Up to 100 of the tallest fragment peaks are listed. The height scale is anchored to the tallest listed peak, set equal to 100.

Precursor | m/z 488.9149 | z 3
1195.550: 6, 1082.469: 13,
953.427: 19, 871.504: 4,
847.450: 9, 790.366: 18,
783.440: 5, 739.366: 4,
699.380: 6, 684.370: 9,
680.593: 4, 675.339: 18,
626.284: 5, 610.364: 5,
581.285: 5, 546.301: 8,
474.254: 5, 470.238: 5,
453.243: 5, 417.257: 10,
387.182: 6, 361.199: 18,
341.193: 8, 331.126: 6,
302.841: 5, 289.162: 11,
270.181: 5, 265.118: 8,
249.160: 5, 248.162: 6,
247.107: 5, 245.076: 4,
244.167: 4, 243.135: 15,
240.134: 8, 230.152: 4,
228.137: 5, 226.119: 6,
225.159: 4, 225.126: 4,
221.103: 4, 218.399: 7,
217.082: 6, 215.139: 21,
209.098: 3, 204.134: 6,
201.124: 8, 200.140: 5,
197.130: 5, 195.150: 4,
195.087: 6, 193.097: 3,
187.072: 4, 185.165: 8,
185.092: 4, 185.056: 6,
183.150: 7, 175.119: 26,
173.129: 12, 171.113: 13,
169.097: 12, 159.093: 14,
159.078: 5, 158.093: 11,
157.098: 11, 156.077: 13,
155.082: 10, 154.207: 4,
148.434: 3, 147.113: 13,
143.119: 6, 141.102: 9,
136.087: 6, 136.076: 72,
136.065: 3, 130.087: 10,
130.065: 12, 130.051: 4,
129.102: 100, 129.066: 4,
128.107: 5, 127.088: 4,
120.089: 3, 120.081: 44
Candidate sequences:
* IGVLEYDEEKGGR (prob. 99%)
Elemental formula: C63H101N17O23
Share of listed intensity explained: 29%
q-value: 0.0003
Measured neutral mass: 1463.723 Da
Peak labels: immonium Y (136.076); a2 (143.119); y1-NH3 (158.093); b2 (171.113); y1 (175.119); b3 (270.181); y3 (289.162); y7-NH3 2+ (387.182); y4 (417.257); y5 (546.301); y6 (675.339); y7 (790.366); y8 (953.427); y9 (1082.469); y10 (1195.550)

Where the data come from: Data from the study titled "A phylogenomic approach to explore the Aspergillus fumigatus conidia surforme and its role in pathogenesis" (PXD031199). The sample: material: conidial surface peptides (trypsin shaving); medium: potato dextrose agar. The proteins had been digested by trypsin. The peptides were measured on Q Exactive HF.